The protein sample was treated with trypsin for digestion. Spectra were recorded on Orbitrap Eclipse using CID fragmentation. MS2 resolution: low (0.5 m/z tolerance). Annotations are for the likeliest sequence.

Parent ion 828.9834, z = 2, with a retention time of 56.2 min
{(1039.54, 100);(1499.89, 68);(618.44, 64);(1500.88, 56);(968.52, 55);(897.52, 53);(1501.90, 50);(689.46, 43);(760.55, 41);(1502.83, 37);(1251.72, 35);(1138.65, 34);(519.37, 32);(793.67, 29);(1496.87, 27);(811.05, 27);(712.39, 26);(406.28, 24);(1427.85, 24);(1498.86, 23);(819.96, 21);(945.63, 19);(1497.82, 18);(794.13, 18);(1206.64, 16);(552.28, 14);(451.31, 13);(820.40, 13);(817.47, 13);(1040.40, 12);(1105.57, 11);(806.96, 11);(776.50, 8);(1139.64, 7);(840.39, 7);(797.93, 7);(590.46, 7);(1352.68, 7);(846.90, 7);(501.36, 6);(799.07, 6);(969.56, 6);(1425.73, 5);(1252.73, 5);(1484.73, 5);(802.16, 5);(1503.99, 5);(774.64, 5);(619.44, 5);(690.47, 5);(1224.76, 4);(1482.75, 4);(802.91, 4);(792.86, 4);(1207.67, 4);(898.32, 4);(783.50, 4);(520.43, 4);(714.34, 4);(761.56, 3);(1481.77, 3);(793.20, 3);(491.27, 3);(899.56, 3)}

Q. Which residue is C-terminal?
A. The residue is lysine (K).

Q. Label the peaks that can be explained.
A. y1 at 451.31, y2 at 552.28, y3 at 712.39, y4 at 840.39, y5 at 897.52, y6 at 968.52, y7 at 1039.54, y8 at 1138.65, y9 at 1251.72, b1 at 406.28, b2 at 519.37, b3 at 618.44, b4 at 689.46, b5 at 760.55, b6 at 817.47, b7 at 945.63, b8 at 1105.57, b9 at 1206.64, b2-H2O at 501.36, a2 at 491.27, a3 at 590.46, prec-H2O(2+) at 819.96, b3 iso1 at 619.44, b4 iso1 at 690.47, b5 iso1 at 761.56, y5 iso1 at 898.32, y6 iso1 at 969.56, y7 iso1 at 1040.40, y8 iso1 at 1139.64, b9 iso1 at 1207.67, y9 iso1 at 1252.73

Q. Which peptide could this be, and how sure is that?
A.
  [TMTpro]-TLVAAGQC[Carbamidomethyl]TK[TMTpro], probability 0.99

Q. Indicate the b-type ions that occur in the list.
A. b1, b2, b3, b4, b5, b6, b7, b8 and b9.

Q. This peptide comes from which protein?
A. S-(Hydroxymethyl)mycothiol dehydrogenase (J4032_24175, A0ABY3WWK8), residues 139 to 148; it is shared, with other genes numbering 1.